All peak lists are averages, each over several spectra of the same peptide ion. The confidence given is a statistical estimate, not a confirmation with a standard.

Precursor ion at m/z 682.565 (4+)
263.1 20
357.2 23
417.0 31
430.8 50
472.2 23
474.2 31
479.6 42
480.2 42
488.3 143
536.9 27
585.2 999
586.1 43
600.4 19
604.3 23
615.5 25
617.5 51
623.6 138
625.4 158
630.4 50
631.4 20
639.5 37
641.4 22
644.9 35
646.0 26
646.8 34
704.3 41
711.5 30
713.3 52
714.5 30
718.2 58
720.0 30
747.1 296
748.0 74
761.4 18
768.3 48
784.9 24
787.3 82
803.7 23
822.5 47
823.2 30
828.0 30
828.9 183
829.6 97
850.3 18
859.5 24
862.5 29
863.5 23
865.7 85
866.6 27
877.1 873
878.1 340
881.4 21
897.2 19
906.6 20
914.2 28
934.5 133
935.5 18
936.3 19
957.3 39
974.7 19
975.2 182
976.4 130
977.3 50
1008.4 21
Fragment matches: 488.3 b8^2+, 585.2 y14^3+, 623.6 y15^3+, 646.8 b11^2+, 713.3 b6, 747.1 y12^2+, 761.4 y6, 784.9 b13^2+, 828.9 y13^2+, 877.1 y14^2+, 934.5 y15^2+ or b15^2+, 975.2 b8 or b16-18^2+
Plausible peptides:
1. AM(+15.99)HELDFDPYGFEWLVVDDKER - confident, 99%
PTMs: oxidation on M2
Calculated monoisotopic mass: 2726.2323 Da
Cleavages seen: 8 of 21
Protein match: 1,4-alpha-glucan branching enzyme GlgB (glgB, P07762)

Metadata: The sample analysed here came from Escherichia coli. Fragmentation was done with CID. Low-resolution MS/MS; allow 0.5 m/z on fragment masses.